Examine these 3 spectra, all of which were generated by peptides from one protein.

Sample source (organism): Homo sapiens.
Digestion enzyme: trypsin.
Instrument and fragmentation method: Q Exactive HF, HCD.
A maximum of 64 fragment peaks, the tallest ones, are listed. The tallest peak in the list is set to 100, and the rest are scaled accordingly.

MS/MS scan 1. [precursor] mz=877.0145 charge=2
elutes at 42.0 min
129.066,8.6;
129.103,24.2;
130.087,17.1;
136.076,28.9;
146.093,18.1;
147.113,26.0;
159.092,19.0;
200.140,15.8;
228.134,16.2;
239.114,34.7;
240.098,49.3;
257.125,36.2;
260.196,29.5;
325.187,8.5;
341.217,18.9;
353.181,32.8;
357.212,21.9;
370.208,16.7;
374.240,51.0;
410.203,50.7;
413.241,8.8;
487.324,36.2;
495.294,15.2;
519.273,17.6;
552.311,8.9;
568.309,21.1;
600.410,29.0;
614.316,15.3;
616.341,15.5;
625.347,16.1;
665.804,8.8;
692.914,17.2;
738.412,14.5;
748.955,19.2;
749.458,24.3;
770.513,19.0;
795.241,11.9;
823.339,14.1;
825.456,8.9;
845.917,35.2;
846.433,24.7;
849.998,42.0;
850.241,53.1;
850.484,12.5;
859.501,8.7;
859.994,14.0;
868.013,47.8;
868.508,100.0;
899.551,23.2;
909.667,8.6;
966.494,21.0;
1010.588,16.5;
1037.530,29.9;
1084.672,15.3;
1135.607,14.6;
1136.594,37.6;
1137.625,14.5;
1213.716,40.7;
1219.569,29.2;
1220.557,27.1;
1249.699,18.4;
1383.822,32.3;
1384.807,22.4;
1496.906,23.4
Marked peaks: 129.103 y1-H2O; 130.087 y1-NH3; 147.113 y1; 200.140 internal LN-CO; 228.134 internal LN; 239.114 b2-H2O; 240.098 b2-NH3; 257.125 b2; 260.196 y2; 341.217 internal LLN; 353.181 b3-NH3; 357.212 y3-NH3; 370.208 b3; 374.240 y3; 410.203 b4-NH3; 413.241 internal LGIE; 487.324 y4; 568.309 b10-H2O++; 600.410 y5; 625.347 b11-NH3++; 738.412 b13-H2O++; 748.955 y13++; 749.458 y13++ isotope; 770.513 y7; 868.013 precursor-H2O++; 868.508 precursor-NH3++; 899.551 y8; 966.494 b8-NH3; 1037.530 b9-NH3; 1084.672 y9; 1135.607 b10-H2O; 1136.594 b10-NH3; 1213.716 y10; 1383.822 y12; 1496.906 y13
Possible identities:
1. QQLGIEK(cam)EAVLLNLK 0.85
2. something else 0.15

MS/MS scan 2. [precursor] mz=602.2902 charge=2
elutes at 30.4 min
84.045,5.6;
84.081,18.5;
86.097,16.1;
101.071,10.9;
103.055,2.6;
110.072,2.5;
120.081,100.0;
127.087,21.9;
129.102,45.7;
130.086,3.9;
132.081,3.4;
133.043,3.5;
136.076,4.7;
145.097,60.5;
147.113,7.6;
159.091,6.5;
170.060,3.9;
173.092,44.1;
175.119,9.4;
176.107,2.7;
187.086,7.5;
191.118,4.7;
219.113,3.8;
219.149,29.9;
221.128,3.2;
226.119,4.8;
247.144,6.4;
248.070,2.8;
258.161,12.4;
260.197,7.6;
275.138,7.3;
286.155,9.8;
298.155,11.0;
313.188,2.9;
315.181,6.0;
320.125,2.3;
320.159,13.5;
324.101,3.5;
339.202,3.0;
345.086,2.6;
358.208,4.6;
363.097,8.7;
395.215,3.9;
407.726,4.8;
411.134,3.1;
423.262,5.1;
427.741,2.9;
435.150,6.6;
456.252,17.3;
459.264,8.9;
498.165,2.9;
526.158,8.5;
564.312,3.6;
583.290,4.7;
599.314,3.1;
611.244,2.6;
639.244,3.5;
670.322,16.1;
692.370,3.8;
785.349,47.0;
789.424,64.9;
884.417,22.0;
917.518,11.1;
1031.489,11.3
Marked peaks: 84.081 immonium K-NH3; 86.097 immonium L/I; 120.081 immonium F; 129.102 y1-H2O; 130.086 y1-NH3; 133.043 immonium C(cam); 136.076 immonium Y; 145.097 a2; 147.113 y1; 173.092 b2; 191.118 internal AF-CO; 219.113 internal AF; 219.149 internal FV-CO; 247.144 internal FV; 248.070 internal SC(cam); 260.197 y2; 320.159 b3; 324.101 internal C(cam)Y; 345.086 internal N(deam)SC(cam)-H2O; 363.097 internal N(deam)SC(cam); 411.134 internal SC(cam)Y; 423.262 y3; 526.158 internal N(deam)SC(cam)Y; 583.290 y4; 670.322 y5; 785.349 y6; 884.417 y7; 1031.489 y8
Possible identities:
1. TAFVN(deam)SC(cam)YIK 0.99

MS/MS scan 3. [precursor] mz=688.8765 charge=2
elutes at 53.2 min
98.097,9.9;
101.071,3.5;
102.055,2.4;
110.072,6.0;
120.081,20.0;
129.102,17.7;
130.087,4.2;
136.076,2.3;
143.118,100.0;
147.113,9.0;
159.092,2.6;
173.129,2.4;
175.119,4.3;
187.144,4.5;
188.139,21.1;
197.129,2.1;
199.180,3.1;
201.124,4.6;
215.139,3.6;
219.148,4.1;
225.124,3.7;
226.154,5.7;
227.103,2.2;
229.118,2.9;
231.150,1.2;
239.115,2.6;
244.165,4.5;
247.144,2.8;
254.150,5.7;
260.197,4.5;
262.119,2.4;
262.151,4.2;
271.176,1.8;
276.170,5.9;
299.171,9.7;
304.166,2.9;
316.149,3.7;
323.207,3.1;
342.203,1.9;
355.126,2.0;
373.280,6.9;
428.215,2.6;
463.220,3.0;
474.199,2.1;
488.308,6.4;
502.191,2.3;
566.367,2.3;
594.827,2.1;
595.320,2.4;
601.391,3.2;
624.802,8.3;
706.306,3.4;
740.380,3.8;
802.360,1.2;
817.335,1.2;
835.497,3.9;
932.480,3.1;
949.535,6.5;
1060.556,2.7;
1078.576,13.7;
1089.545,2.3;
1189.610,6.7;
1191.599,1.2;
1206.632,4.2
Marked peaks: 101.071 immonium Q; 102.055 immonium E; 120.081 immonium F; 129.102 y1-H2O; 130.087 y1-NH3; 143.118 a1; 147.113 y1; 173.129 internal SL-CO; 201.124 internal SL; 229.118 internal LD; 260.197 y2; 262.119 internal NF; 271.176 a2; 299.171 b2; 316.149 internal SLD; 342.203 internal LDL; 373.280 y3; 428.215 b3; 463.220 internal FSLD; 488.308 y4; 601.391 y5; 835.497 y7; 949.535 y8; 1060.556 y9-H2O; 1078.576 y9; 1189.610 y10-NH3; 1206.632 y10
Possible identities:
1. (cam)-LQENFSLDLLK 0.90

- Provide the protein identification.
  Large ribosomal subunit protein mL44 (MRPL44, Q9H9J2).

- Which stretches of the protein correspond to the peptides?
  LQENFSLDLLK (79-89), TAFVNSCYIK (90-99), QQLGIEKEAVLLNLK (106-120).

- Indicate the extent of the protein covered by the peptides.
  They cover 36 of 332 residues (11%).